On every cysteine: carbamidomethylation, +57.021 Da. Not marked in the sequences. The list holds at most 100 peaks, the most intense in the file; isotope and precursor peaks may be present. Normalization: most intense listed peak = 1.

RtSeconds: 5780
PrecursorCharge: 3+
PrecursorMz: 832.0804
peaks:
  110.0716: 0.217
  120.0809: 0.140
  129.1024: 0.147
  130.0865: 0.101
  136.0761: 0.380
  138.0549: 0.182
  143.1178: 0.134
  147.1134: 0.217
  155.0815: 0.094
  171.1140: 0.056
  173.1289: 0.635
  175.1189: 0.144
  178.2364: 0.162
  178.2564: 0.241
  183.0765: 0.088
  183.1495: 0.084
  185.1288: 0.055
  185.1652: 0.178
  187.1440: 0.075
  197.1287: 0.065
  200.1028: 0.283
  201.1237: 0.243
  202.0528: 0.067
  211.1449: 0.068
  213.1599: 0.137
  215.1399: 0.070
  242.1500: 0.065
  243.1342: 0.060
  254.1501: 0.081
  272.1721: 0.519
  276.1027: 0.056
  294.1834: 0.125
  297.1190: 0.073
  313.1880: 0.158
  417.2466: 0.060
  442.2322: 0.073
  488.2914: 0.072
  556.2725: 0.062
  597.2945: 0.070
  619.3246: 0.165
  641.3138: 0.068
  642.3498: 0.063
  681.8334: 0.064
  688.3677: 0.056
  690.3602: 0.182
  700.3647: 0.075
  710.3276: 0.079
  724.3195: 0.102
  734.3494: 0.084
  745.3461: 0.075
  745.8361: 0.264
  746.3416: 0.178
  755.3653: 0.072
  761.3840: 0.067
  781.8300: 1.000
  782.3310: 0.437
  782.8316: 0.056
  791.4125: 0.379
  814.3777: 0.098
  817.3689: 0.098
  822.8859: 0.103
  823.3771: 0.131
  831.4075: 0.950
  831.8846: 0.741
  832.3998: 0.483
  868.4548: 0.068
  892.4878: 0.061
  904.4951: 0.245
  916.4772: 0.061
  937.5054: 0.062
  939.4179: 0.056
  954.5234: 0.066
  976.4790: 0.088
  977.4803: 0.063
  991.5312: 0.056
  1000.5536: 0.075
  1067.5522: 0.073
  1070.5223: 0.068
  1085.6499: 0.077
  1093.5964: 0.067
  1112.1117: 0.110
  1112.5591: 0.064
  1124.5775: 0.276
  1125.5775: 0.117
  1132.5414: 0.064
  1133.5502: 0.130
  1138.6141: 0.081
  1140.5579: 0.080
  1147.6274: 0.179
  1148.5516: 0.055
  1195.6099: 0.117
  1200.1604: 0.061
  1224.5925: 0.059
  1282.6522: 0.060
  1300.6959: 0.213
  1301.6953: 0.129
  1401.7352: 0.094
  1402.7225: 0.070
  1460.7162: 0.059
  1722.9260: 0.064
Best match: AQLEGQQLDSQTAGYLTAMAQAAK (prob. 99%)
Elemental formula: C105H172N30O38S
Calculated mass: 2493.2170 Da
Precursor mass error: +1.0 ppm
Share of listed intensity explained: 24%
Backbone bonds with an ion: 16 of 23
Precursor neutral mass: 2493.219 Da
Fragment annotation:
129.1024 y(1)-H2O
130.0865 y(1)-NH3
136.0761 immonium Y
147.1134 y(1)
183.0765 b(2)-NH3
200.1028 b(2)
201.1237 y(2)-NH3
313.1880 b(3)
417.2466 y(4)
442.2322 b(4)
488.2914 y(5)
619.3246 y(6)
690.3602 y(7)
755.3653 b(7)
791.4125 y(8)
868.4548 b(8)
904.4951 y(9)
1067.5522 y(10)
1070.5223 b(10)
1124.5775 y(11)
1125.5775 y(11) isotope
1195.6099 y(12)

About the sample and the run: Sample species: Moorella thermoacetica ATCC 39073. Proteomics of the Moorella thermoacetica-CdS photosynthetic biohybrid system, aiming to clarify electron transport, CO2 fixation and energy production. Proteins extracted with 1% SDS and 8 M urea, sonicated, trypsin digested, C18 spin column cleanup; EASY-nano-LC 1200 coupled to Orbitrap Fusion Lumos, DDA, label-free. Experimental condition: strain: ATCC 39073. Proteins were digested with trypsin. Recorded with HCD fragmentation (instrument: Orbitrap Fusion Lumos).